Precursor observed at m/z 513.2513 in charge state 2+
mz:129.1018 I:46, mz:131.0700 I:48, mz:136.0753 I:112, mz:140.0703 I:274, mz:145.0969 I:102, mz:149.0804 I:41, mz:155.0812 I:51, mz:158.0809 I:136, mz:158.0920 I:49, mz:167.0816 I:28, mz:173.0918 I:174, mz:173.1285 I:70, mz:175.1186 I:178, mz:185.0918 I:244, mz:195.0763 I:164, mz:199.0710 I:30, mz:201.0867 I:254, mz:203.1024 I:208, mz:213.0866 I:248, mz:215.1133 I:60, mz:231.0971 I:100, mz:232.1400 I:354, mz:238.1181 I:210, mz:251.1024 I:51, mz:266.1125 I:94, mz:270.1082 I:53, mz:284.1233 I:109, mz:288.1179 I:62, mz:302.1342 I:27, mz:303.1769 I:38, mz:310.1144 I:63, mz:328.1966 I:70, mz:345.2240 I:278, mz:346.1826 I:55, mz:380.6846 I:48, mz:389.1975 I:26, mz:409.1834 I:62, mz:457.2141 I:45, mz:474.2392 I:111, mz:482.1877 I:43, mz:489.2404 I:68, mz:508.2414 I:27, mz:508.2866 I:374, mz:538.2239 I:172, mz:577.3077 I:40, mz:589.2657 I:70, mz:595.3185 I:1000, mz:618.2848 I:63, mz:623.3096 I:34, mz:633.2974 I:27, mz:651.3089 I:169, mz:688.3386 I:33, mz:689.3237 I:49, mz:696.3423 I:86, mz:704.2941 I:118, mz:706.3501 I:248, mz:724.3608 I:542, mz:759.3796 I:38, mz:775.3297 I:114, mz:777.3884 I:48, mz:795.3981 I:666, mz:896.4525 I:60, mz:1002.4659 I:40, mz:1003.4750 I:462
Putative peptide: ETAESYLGR
Confidence: 90%
Modified residues: none
Calculated monoisotopic mass: 1024.4825 Da
Precursor error: +5.4 ppm
Matched intensity: 62%
Bond coverage: 8 of 8
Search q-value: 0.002
Source protein: Uncharacterized protein (AXG93_1962s1700, A0A176WF98)
Position in protein: 189-197
Measured neutral mass: 1024.488 Da
Order not shown by the fragments: none
Ion assignments:
mz:129.1018 I:46 assignment:none, mz:131.0700 I:48 assignment:none, mz:136.0753 I:112 assignment:imm(Y), mz:140.0703 I:274 assignment:none, mz:145.0969 I:102 assignment:internal TA-28, mz:149.0804 I:41 assignment:none, mz:155.0812 I:51 assignment:internal TA-18, mz:158.0809 I:136 assignment:none, mz:158.0920 I:49 assignment:y1-17, mz:167.0816 I:28 assignment:none, mz:173.0918 I:174 assignment:internal TA, mz:173.1285 I:70 assignment:none, mz:175.1186 I:178 assignment:y1, mz:185.0918 I:244 assignment:none, mz:195.0763 I:164 assignment:none, mz:199.0710 I:30 assignment:none, mz:201.0867 I:254 assignment:internal AE, mz:203.1024 I:208 assignment:a2, mz:213.0866 I:248 assignment:b2-18, mz:215.1133 I:60 assignment:y2-17, mz:231.0971 I:100 assignment:b2, mz:232.1400 I:354 assignment:y2, mz:238.1181 I:210 assignment:none, mz:251.1024 I:51 assignment:internal SY, mz:266.1125 I:94 assignment:none, mz:270.1082 I:53 assignment:internal AES-18, mz:284.1233 I:109 assignment:b3-18, mz:288.1179 I:62 assignment:internal AES, mz:302.1342 I:27 assignment:b3, mz:303.1769 I:38 assignment:none, mz:310.1144 I:63 assignment:none, mz:328.1966 I:70 assignment:y3-17, mz:345.2240 I:278 assignment:y3, mz:346.1826 I:55 assignment:none, mz:380.6846 I:48 assignment:none, mz:389.1975 I:26 assignment:y7-18^2, mz:409.1834 I:62 assignment:none, mz:457.2141 I:45 assignment:none, mz:474.2392 I:111 assignment:none, mz:482.1877 I:43 assignment:none, mz:489.2404 I:68 assignment:none, mz:508.2414 I:27 assignment:none, mz:508.2866 I:374 assignment:y4, mz:538.2239 I:172 assignment:none, mz:577.3077 I:40 assignment:y5-18, mz:589.2657 I:70 assignment:none, mz:595.3185 I:1000 assignment:y5, mz:618.2848 I:63 assignment:none, mz:623.3096 I:34 assignment:none, mz:633.2974 I:27 assignment:none, mz:651.3089 I:169 assignment:none, mz:688.3386 I:33 assignment:none, mz:689.3237 I:49 assignment:none, mz:696.3423 I:86 assignment:none, mz:704.2941 I:118 assignment:none, mz:706.3501 I:248 assignment:y6-18, mz:724.3608 I:542 assignment:y6, mz:759.3796 I:38 assignment:none, mz:775.3297 I:114 assignment:none, mz:777.3884 I:48 assignment:y7-18, mz:795.3981 I:666 assignment:y7, mz:896.4525 I:60 assignment:y8, mz:1002.4659 I:40 assignment:none, mz:1003.4750 I:462 assignment:none

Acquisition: Source organism: Marchantia polymorpha. The digesting enzyme was trypsin. The fragmentation method was HCD, and the measurements were made on Orbitrap Exploris 480.